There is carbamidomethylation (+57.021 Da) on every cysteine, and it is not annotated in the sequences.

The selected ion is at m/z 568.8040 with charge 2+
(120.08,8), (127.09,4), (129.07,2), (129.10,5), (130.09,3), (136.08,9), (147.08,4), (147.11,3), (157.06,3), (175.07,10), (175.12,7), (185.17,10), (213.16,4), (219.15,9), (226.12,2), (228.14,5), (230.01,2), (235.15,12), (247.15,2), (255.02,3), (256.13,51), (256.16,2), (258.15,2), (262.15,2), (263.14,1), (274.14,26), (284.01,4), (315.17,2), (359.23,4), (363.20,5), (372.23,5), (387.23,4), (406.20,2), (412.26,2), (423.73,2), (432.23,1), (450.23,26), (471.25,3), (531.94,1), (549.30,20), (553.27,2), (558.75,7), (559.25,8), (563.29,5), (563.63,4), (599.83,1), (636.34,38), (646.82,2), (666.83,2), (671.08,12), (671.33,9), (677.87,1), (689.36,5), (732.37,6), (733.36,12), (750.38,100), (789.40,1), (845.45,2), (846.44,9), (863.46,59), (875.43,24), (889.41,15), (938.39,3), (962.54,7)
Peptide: SSVINSVSTSR (almost certain)
PTMs: none
Intensity explained: 69%
Cleavages seen: 9 of 10
Taxon: Homo sapiens
Interpreted peaks: a2 = 147.08, b2-H2O = 157.06, b2 = 175.07, y1 = 175.12, int. VI-CO = 185.17, int. VI = 213.16, int. IN = 228.14, b3-H2O = 256.13, y2 = 262.15, b3 = 274.14, int. INS = 315.17, a4 = 359.23, y3 = 363.20, b4 = 387.23, y8-NH3++ = 423.73, y4 = 450.23, y5 = 549.30, y6 = 636.34, y7-H2O = 732.37, y7-NH3 = 733.36, y7 = 750.38, y8-H2O = 845.45, y8-NH3 = 846.44, y8 = 863.46, y9 = 962.54

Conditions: Sampled organism(s): Homo sapiens. Spectra were acquired by HCD fragmentation.